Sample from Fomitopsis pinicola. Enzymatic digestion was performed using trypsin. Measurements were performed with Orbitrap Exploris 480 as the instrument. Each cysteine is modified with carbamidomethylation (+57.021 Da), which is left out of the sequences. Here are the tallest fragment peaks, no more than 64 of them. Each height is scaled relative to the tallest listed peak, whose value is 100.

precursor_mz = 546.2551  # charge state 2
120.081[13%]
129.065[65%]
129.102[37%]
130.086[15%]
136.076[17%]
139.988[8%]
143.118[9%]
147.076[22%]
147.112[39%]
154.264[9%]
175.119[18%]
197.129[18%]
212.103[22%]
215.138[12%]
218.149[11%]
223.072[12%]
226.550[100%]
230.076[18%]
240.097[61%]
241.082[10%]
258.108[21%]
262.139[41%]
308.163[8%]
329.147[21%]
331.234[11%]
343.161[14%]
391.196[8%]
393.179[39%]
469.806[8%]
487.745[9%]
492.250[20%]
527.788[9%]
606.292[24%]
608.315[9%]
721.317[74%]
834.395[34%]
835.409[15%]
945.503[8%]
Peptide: EQIDNVMDK
Estimated confidence: near certain, 99%
Modifications: none
Elemental formula: C44H74N12O18S
Calculated monoisotopic mass: 1090.4965 Da
Share of listed intensity explained: 53%
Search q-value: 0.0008
Neutral mass: 1090.496 Da
Order taken from the database: E1-Q2
Peak identities:
y1-H2O	129.10
y1-NH3	130.09
y1	147.11
DN internal	230.08
b2-H2O	240.10
b2-NH3	241.08
b2	258.11
y2	262.14
DNV internal	329.15
IDN internal	343.16
y3	393.18
y4	492.25
y5	606.29
y6	721.32
y7	834.40